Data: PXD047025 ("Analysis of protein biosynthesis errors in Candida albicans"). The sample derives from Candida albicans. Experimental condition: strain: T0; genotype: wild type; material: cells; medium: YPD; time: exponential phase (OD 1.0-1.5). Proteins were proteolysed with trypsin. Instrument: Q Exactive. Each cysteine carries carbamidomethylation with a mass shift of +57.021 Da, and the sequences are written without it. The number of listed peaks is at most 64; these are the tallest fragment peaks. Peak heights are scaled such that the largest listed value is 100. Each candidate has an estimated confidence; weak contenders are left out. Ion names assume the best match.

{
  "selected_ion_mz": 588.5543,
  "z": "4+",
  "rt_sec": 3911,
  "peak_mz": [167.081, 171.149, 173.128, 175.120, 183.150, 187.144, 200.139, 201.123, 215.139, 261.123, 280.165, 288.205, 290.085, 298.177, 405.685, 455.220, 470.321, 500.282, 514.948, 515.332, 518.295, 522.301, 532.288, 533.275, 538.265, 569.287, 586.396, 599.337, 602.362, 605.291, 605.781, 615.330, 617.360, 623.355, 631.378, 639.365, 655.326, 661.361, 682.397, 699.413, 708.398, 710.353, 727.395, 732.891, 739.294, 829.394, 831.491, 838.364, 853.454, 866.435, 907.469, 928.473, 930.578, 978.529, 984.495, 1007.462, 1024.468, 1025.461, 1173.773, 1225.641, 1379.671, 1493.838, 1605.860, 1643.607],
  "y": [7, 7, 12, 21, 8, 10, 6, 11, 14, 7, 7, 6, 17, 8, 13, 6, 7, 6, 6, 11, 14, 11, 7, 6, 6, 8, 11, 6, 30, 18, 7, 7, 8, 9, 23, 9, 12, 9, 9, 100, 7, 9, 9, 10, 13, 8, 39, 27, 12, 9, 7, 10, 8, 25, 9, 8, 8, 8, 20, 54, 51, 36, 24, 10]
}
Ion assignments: y1 = 175.120, y2 = 288.205, y4 = 515.332, y5 = 602.362, y6 = 699.413, y15(2+) = 907.469, b5 = 538.265, b10(2+) = 605.291, b12 = 1379.671, y6-NH3 = 682.397, a2 = 215.139
Suggested sequence: LEGHTDWVRDVAWSPSNLIR
Match probability: 0.90
Modifications: none | Theoretical neutral mass: 2350.1818 Da | Error: +2.7 ppm | Intensity explained: 29% | Cleavages seen: 8 of 19 | Measured neutral mass: 2350.188 Da | Residues whose order the peaks leave open: L1-T5, D6-D10, V11-A12, W13-S14, N17-L18